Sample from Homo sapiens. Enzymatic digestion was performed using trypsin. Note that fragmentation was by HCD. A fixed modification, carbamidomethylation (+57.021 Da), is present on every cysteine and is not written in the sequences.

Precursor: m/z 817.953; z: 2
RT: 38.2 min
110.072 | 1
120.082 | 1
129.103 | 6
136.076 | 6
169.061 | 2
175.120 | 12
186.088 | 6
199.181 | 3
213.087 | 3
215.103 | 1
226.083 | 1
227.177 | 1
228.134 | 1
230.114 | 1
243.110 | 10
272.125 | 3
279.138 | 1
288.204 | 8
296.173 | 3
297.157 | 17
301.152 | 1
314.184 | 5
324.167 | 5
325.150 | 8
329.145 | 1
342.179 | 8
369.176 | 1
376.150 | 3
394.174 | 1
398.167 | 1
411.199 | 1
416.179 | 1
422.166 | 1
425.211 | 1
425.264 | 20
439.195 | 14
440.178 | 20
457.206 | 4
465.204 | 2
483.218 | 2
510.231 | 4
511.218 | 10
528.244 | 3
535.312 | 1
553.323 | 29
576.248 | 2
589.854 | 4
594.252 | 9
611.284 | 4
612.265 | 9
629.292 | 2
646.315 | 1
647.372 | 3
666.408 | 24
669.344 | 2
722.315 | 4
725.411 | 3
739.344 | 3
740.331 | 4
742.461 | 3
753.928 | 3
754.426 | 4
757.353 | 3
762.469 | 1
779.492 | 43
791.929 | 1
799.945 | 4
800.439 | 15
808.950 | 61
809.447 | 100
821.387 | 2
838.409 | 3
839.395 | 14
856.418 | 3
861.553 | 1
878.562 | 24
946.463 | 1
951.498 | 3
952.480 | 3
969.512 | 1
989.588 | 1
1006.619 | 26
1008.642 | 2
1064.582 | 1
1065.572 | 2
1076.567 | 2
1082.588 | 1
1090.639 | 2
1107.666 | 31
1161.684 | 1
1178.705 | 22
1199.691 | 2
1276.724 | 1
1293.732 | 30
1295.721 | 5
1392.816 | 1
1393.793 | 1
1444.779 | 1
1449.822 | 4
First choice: QGGVN[+0.9840]ATQVLIQHLR
Chance of being right: 0.99
Runners-up: -
PTMs: deamidation on N5
Protein: Apolipoprotein F (APOF, Q13790)
Location: 114-128
Species: Homo sapiens
Observed mass: 1633.891 Da
Peak identities:
175.12	y1 +R
288.20	y2 +L
425.26	y3 +H
553.32	y4 +Q
666.41	y5 +I
779.49	y6 +L
878.56	y7 +V
1006.62	y8 +Q
1107.67	y9 +T
1178.71	y10 +A
589.85	y10++
1293.73	y11 +N[+0.9840]
647.37	y11++
1449.82	y13 +GV
725.41	y13++
753.93	y14++ +G
186.09	b2 +QG
243.11	b3 +G
342.18	b4 +V
457.21	b5 +N[+0.9840]
528.24	b6 +A
629.29	b7 +T
757.35	b8 +Q
856.42	b9 +V
969.51	b10 +L
1082.59	b11 +I
535.31	y4-H2O
762.47	y6-NH3
989.59	y8-NH3
1090.64	y9-NH3
1161.68	y10-NH3
169.06	b2-NH3
226.08	b3-NH3
324.17	b4-H2O
325.15	b4-NH3
439.20	b5-H2O
440.18	b5-NH3
510.23	b6-H2O
511.22	b6-NH3
611.28	b7-H2O
612.27	b7-NH3
739.34	b8-H2O
740.33	b8-NH3
838.41	b9-H2O
839.40	b9-NH3
951.50	b10-H2O
952.48	b10-NH3
1064.58	b11-H2O
1065.57	b11-NH3
314.18	a4
808.95	precursor-H2O++
809.45	precursor-NH3++
199.18	LI-CO internal
215.10	VN[+0.9840] internal
227.18	LI internal
228.13	QV internal
230.11	TQ internal
272.13	GVN[+0.9840] internal
301.15	ATQ internal
329.15	GGVN[+0.9840] internal
416.18	N[+0.9840]ATQ internal
110.07	immonium H
754.43	y14++ 13C